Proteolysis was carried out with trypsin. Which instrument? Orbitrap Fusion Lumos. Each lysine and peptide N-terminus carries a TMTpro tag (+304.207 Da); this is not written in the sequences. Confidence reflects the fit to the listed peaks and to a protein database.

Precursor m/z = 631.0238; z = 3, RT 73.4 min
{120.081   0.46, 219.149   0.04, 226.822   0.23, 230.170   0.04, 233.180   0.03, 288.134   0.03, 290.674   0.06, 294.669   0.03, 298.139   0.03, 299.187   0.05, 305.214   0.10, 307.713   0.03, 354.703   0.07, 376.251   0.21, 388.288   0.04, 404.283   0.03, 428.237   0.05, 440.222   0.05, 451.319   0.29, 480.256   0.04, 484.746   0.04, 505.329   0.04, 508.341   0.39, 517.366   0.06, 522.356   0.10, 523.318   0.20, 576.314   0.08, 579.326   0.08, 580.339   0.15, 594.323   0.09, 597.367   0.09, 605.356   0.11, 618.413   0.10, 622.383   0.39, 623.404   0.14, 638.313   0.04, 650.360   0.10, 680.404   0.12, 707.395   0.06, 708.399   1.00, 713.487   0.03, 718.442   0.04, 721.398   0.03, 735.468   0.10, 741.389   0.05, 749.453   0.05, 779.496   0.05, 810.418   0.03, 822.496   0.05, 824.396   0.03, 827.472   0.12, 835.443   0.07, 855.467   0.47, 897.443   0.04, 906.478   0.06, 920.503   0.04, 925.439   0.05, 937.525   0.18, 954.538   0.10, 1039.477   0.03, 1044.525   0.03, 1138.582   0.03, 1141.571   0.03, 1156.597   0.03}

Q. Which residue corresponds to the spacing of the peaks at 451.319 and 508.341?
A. The spacing comes out at 57.022. That corresponds to glycine (G), residue mass 57.021.

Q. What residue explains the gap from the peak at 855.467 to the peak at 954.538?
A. The residue mass of valine (V) is 99.068, which matches the gap of 99.071.

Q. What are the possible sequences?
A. AFGQFVN(+0.98)SLNGK, probability 99%

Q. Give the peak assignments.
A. immonium F (120.081) | cleaved tag (305.214) | b1 (376.251) | y1 (451.319) | y2 (508.341) | b2 (523.318) | b3 (580.339) | y3-17 (605.356) | y3 (622.383) | a4 (680.404) | b4 (708.399) | y4-17 (718.442) | y4 (735.468) | y5 (822.496) | a5 (827.472) | b5 (855.467) | y6-17 (920.503) | y6 (937.525) | b6 (954.538) | b8-18 (1138.582) | b8 (1156.597)